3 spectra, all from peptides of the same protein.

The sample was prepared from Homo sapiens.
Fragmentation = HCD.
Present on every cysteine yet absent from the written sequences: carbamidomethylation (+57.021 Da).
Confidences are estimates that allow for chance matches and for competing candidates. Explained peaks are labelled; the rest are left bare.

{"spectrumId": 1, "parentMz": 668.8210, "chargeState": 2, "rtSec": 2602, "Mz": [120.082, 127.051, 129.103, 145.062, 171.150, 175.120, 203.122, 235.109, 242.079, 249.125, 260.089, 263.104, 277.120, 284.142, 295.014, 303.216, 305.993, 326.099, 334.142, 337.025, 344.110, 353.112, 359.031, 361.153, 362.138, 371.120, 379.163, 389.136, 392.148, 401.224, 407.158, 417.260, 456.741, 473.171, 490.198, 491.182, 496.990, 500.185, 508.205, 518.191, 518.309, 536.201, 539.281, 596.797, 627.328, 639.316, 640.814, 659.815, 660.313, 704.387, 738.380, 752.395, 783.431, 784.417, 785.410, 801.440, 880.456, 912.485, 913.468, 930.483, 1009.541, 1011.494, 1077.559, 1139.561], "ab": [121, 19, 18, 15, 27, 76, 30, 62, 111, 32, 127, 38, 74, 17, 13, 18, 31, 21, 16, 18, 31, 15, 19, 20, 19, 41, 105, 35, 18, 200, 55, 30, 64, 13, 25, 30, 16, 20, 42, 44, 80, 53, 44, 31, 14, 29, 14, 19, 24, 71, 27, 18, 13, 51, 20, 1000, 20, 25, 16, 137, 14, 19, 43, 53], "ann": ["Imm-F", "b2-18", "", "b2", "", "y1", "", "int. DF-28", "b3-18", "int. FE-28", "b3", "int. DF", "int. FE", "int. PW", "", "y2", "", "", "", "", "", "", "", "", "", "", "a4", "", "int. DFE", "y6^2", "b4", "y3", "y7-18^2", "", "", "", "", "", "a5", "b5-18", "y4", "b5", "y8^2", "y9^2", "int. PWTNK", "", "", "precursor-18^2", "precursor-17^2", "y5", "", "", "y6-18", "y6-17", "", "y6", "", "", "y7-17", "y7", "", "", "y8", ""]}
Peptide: GSDFEPWTNKR
Match probability: 0.99

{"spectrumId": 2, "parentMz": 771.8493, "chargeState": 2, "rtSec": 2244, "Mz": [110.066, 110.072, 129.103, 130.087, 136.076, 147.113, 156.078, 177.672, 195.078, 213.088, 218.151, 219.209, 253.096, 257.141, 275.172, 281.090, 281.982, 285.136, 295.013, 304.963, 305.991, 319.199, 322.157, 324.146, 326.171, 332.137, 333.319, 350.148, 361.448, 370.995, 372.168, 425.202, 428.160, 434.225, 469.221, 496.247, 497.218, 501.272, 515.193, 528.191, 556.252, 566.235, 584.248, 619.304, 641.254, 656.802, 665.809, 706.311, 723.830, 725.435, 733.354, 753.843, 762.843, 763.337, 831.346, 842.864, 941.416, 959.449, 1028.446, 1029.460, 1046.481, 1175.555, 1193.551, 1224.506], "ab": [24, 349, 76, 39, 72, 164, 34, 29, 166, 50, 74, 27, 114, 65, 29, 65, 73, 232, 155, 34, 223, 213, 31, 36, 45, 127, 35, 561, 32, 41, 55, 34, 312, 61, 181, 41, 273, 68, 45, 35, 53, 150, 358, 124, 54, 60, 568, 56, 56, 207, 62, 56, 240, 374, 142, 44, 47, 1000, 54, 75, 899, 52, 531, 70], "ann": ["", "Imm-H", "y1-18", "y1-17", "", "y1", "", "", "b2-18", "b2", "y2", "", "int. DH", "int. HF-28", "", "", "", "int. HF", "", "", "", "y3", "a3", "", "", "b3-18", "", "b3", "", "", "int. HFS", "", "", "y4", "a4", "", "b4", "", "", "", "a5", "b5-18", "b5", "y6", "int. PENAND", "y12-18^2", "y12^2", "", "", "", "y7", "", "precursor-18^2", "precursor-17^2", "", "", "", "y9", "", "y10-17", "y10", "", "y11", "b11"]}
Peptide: PDHFSPENANDTAK
Match probability: 0.99

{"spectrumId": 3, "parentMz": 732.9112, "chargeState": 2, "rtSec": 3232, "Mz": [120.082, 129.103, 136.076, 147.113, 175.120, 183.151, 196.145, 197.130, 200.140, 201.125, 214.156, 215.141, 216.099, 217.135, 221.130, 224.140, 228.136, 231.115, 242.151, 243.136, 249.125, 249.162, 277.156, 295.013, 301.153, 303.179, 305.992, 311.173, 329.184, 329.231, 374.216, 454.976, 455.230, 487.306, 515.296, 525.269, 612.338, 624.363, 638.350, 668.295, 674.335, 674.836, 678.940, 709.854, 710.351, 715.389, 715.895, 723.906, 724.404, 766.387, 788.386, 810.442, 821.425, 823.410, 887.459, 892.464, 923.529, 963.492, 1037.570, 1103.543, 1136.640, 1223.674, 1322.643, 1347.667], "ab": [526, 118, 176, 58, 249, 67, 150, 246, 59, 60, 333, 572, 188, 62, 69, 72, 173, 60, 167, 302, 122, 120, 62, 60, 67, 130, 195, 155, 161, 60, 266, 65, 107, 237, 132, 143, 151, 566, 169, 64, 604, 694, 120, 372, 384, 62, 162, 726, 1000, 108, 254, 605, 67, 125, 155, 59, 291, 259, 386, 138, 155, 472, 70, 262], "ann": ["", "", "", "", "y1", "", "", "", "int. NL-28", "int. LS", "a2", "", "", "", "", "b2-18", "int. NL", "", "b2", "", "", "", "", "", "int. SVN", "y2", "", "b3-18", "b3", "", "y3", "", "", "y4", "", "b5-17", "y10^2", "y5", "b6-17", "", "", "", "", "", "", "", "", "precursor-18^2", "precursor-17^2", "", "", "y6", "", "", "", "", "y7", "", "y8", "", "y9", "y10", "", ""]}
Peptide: QLSVNLWHLAQR
Match probability: 0.99

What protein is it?
VPS35 endosomal protein-sorting factor-like (VPS35L, Q7Z3J2).

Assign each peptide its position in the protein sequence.
GSDFEPWTNKR (111-121), PDHFSPENANDTAK (261-274), QLSVNLWHLAQR (911-922).

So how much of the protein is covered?
The protein has 963 residues and they cover 37 of them (4%).